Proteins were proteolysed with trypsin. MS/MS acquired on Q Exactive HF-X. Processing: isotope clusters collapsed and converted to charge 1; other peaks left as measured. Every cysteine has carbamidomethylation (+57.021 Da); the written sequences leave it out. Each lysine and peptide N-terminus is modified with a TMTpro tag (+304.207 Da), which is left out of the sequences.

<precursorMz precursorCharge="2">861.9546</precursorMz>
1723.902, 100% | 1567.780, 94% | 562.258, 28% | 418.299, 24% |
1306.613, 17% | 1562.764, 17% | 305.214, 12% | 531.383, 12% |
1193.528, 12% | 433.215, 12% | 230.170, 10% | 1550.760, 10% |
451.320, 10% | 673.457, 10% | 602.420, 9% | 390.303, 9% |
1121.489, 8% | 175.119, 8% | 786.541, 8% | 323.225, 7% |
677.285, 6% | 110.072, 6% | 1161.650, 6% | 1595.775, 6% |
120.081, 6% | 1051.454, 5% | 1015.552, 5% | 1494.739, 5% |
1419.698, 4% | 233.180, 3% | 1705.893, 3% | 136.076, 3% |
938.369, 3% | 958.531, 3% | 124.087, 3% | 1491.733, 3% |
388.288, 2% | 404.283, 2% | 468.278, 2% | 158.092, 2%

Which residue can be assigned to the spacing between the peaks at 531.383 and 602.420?
The separation is 71.037, consistent with alanine (A) at residue mass 71.037.

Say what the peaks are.
158.092 = y1-NH3+ | 175.119 = y1+ | 305.214 = intact tag | 390.303 = a1+ | 418.299 = b1+ | 433.215 = y5+ | 531.383 = b2+ | 562.258 = y6+ | 602.420 = b3+ | 673.457 = b4+ | 677.285 = y7+ | 786.541 = b5+ | 1121.489 = y11+ | 1161.650 = b8+

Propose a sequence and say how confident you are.
LLAALMEDEGGSGR
How sure: 0.99